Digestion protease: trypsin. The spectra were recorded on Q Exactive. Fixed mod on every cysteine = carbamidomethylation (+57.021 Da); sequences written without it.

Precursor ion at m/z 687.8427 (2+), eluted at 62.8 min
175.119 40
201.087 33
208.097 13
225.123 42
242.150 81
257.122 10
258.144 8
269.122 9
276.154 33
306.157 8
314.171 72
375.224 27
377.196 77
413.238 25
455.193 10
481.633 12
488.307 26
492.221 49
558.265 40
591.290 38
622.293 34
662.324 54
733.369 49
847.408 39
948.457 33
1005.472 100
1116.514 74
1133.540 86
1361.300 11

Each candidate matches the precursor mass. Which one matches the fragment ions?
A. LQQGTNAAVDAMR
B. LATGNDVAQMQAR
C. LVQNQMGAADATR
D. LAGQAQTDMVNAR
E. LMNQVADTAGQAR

Candidate A.

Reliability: very strong
Ion assignments: 175.119 y1, 225.123 b2-NH3, 242.150 b2, 257.122 int(QQ), 306.157 y2, 377.196 y3, 492.221 y4, 558.265 y11-H2O²⁺, 591.290 y5, 622.293 y12-H2O²⁺, 662.324 y6, 733.369 y7, 847.408 y8, 948.457 y9, 1005.472 y10, 1116.514 y11-NH3, 1133.540 y11